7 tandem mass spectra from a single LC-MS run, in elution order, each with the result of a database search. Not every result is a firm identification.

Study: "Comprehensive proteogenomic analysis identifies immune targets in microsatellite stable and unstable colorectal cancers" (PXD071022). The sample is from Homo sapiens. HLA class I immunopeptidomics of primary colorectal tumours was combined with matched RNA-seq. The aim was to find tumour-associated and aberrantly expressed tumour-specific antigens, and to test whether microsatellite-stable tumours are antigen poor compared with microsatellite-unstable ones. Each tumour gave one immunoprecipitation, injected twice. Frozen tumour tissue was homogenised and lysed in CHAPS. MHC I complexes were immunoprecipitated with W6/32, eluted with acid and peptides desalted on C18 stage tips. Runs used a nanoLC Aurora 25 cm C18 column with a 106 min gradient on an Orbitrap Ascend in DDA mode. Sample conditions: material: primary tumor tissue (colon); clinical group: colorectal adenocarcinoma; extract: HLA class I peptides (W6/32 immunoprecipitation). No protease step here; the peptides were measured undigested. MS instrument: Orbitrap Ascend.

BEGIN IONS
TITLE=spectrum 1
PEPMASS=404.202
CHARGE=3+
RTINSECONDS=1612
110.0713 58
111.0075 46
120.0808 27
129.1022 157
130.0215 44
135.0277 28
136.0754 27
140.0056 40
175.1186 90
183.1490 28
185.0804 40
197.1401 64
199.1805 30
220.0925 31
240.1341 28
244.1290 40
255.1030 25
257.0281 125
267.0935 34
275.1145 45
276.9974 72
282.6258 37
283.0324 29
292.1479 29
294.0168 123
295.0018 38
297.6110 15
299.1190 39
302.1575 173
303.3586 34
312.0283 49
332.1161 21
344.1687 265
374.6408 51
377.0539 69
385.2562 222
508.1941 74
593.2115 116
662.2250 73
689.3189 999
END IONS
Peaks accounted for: nothing assigned
Best match: unassigned

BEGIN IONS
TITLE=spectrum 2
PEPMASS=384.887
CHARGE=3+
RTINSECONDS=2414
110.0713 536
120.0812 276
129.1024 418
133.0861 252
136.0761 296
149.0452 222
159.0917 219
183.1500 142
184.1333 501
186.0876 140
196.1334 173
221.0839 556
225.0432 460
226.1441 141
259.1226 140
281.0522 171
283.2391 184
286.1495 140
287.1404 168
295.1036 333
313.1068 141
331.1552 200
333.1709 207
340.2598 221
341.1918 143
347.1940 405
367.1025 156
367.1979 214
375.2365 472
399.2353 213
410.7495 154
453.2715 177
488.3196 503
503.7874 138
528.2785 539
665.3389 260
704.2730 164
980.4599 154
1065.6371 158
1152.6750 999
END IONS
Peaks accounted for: 375.2365 = y3 +SRL | 488.3196 = y4 +L | 286.1495 = b2 +RE | 399.2353 = b3 +I | 528.2785 = b4 +E | 665.3389 = b5 +H | 333.1709 = b5^2+ | 110.0713 = Imm-H
Best match: REIEHLSRL 0.95
Elemental formula: C49H85N17O15; Explained intensity: 26%; Residues the ladder does not order: R1-E2, S7-L9

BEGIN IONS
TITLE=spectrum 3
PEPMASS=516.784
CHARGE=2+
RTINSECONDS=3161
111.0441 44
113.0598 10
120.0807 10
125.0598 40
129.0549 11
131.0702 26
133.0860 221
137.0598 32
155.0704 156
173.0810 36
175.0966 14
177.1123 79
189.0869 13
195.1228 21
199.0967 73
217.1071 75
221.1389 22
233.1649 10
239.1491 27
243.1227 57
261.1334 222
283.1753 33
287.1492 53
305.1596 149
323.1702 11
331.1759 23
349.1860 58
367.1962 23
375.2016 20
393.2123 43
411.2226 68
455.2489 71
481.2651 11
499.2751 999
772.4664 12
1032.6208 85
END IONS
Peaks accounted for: 189.0869 = a2
Best match: SEEVSKQLL 0.30

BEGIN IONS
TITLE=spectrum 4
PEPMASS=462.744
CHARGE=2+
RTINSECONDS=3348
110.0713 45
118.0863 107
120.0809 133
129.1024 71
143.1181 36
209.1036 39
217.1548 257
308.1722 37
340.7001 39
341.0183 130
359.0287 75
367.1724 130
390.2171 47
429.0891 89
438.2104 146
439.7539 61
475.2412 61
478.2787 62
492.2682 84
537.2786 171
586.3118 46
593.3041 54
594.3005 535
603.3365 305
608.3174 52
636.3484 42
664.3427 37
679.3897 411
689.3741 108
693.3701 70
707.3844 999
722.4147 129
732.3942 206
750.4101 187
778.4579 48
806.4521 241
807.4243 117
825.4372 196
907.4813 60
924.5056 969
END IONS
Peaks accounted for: nothing assigned
Best match: none found

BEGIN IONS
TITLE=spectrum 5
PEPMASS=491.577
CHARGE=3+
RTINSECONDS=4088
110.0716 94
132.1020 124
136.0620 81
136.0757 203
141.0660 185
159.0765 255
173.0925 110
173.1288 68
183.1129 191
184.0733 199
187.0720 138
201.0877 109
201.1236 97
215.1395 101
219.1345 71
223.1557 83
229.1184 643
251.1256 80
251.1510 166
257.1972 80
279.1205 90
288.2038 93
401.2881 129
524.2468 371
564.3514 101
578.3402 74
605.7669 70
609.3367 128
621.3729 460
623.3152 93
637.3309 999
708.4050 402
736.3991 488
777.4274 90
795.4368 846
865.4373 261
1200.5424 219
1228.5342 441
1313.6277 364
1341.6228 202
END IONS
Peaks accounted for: nothing assigned
Best match: unassigned

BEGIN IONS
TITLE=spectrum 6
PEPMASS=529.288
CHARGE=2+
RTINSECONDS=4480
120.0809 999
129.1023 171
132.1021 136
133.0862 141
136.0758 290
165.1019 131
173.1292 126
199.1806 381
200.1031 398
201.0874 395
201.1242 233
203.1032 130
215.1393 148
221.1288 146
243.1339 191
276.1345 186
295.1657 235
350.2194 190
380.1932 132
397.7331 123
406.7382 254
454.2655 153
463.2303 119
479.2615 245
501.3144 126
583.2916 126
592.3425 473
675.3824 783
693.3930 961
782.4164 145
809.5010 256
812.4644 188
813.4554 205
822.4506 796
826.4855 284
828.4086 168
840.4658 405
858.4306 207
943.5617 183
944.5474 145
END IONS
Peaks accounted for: 350.2194 = b3 +VLH | 479.2615 = b4 +E | 592.3425 = b5 +L | 693.3930 = b6 +T | 840.4658 = b7 +F | 200.1031 = y2-H2O | 201.0874 = y2-NH3 | 675.3824 = b6-H2O | 822.4506 = b7-H2O | 812.4644 = a7 | 215.1393 = LT internal | 243.1339 = EL internal | 276.1345 = FQ internal | 380.1932 = LHE internal | 120.0809 = Imm-F
Best match: VLHELTFQA 0.95
Elemental formula: C49H76N12O14; Explained intensity: 58%; Residues the ladder does not order: V1-H3, Q8-A9

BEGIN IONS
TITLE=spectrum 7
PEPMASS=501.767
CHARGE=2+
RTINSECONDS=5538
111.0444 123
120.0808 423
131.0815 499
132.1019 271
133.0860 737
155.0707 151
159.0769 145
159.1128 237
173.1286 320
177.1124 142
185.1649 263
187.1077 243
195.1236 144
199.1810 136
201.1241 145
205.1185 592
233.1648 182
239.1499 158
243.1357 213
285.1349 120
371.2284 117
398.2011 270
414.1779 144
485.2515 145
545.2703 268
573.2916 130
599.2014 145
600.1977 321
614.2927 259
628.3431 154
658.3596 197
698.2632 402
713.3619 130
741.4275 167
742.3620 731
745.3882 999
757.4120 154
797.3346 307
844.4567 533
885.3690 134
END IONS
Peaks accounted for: 132.1019 = y1 +L | 398.2011 = y3 +HE | 545.2703 = y4 +F | 658.3596 = y5 +I | 745.3882 = y6 +S | 844.4567 = y7 +V | 159.0769 = b2 +SA | 243.1357 = y2-H2O | 131.0815 = a2 | 371.2284 = AVSI internal | 414.1779 = FHE internal | 485.2515 = SIFH internal | 120.0808 = Imm-F
Best match: SAVSIFHEL 0.99
Elemental formula: C46H71N11O14; Explained intensity: 39%; Residues the ladder does not order: S1-A2, H7-E8